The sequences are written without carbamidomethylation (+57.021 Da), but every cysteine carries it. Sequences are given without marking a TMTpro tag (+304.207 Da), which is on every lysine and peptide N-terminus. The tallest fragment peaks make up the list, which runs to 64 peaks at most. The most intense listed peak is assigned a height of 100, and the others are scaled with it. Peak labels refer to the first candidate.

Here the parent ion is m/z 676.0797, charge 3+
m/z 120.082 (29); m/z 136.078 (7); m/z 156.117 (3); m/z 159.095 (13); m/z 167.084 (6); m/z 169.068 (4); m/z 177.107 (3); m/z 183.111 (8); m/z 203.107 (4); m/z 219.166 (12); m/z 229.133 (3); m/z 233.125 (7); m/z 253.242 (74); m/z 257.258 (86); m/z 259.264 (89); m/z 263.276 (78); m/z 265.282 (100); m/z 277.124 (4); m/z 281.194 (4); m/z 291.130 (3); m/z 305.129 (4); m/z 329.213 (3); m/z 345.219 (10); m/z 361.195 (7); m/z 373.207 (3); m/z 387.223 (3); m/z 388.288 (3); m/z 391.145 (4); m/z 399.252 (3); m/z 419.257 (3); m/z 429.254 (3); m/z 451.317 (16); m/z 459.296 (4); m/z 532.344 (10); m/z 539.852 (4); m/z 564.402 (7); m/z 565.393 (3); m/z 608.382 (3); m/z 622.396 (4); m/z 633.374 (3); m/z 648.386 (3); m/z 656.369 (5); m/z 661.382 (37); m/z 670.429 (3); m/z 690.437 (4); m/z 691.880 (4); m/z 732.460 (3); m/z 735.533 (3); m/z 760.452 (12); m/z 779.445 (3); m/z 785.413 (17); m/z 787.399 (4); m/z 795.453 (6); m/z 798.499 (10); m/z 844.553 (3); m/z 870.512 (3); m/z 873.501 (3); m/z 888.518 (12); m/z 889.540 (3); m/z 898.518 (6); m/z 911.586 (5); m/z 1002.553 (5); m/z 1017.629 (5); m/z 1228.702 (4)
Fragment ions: 120.082 (imm. F) | 419.257 (b(1)) | 451.317 (y(1)) | 532.344 (b(2)) | 564.402 (y(2)) | 661.382 (b(3)) | 732.460 (a(4)) | 760.452 (b(4)) | 798.499 (y(4)) | 888.518 (b(5)) | 911.586 (y(5)) | 1002.553 (b(6)) | 1228.702 (b(8))
Plausible peptides:
1) NLEVQNILSFLK | 99%
Molecular formula: C81[13C]14H158N18[15N]4O25; Monoisotopic mass: 2025.2120 Da; Precursor mass error: +2.6 ppm; Bonds covered: 10 of 11; Precursor neutral mass: 2025.217 Da; Peptide ends: one end was not made by the enzyme; Stretches of unproven order: S9-F10

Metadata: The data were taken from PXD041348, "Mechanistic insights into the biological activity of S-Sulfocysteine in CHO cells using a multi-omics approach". The sample comes from Cricetulus griseus. Cell pellets lysed in RIPA, reduced/alkylated, on-bead trypsin digestion (KingFisher), TMTpro 16plex labeling, mixed, high-pH reversed-phase fractionation; nanoLC on Aurora C18 column with timsTOF Pro in DDA-PASEF positive mode. Sample conditions: run type: fraction series; strain: CHO-K1 GS; material: cells; extract: tryptic peptides, high pH reversed-phase fraction; fraction: fraction 4. Proteins were digested with trypsin. The instrument in this experiment was timsTOF Pro.